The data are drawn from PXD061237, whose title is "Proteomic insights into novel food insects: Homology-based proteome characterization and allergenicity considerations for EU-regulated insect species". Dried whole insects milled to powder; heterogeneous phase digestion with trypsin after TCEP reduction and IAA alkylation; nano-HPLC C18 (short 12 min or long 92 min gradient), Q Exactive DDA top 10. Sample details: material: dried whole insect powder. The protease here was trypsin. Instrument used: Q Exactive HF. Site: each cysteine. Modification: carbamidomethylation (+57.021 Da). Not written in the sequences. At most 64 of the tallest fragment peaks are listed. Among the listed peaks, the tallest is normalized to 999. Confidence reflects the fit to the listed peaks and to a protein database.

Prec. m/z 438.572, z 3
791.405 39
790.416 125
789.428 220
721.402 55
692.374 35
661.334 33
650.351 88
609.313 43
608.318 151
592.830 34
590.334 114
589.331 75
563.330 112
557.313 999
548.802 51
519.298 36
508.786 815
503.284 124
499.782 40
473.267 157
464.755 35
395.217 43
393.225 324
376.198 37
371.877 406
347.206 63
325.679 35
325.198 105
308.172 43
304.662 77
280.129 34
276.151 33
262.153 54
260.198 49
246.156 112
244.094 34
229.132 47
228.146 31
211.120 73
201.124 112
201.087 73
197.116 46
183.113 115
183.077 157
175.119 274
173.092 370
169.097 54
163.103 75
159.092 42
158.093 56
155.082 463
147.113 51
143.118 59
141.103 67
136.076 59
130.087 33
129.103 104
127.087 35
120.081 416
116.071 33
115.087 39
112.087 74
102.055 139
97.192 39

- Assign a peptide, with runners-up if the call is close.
  EAPARPEGIFAR
Chance of being right: 99%
Other contenders: n/a

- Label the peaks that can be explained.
  a1 (102.055), Imm-R-NH3 (112.087), Imm-F (120.081), int AP-CO (141.103), y1-NH3 (158.093), int AP (169.097), a2 (173.092), y1 (175.119), b2-H2O (183.077), y3²⁺ (197.116), b2 (201.087), y2-H2O (228.146), y2-NH3 (229.132), y2 (246.156), b3-H2O (280.129), int PAR (325.198), y10³⁺ (371.877), y3-NH3 (376.198), y3 (393.225), y7²⁺ (395.217), y8-NH3²⁺ (464.755), y8²⁺ (473.267), y9-H2O²⁺ (499.782), y9²⁺ (508.786), y10-NH3²⁺ (548.802), y10²⁺ (557.313), y5 (563.330), y11²⁺ (592.830), int PARPEG (608.318), y6 (692.374), y7 (789.428)